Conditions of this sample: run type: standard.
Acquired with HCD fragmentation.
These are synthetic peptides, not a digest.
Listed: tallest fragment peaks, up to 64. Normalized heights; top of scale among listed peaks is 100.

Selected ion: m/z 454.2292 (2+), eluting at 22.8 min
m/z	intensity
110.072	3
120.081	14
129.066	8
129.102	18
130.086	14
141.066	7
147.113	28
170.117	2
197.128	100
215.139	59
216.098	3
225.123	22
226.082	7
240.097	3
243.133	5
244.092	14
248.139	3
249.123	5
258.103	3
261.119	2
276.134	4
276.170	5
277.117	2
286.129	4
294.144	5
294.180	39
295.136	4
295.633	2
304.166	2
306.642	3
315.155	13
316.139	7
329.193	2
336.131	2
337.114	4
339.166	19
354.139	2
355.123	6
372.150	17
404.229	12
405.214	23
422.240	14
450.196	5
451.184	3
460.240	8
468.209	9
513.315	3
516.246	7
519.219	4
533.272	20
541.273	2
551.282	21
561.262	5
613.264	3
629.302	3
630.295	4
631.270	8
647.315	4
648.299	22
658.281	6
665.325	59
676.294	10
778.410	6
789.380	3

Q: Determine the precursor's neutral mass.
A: That works out to 906.444 Da: (m/z − 1.00728) × 2.

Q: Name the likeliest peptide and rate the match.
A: ELNEQFK
Conf.: 0.99

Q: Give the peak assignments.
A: 120.081 immonium F, 129.102 y1-H2O, 130.086 y1-NH3, 147.113 y1, 215.139 a2, 216.098 NE-CO internal, 225.123 b2-H2O, 226.082 NE-H2O internal, 243.133 b2, 244.092 NE internal, 248.139 QF-CO internal, 276.134 QF internal, 276.170 y2-H2O, 294.180 y2, 339.166 b3-H2O, 354.139 NEQ-H2O internal, 372.150 NEQ internal, 404.229 y3-H2O, 405.214 y3-NH3, 422.240 y3, 468.209 b4-H2O, 519.219 NEQF internal, 533.272 y4-H2O, 551.282 y4, 647.315 y5-H2O, 648.299 y5-NH3, 665.325 y5, 778.410 y6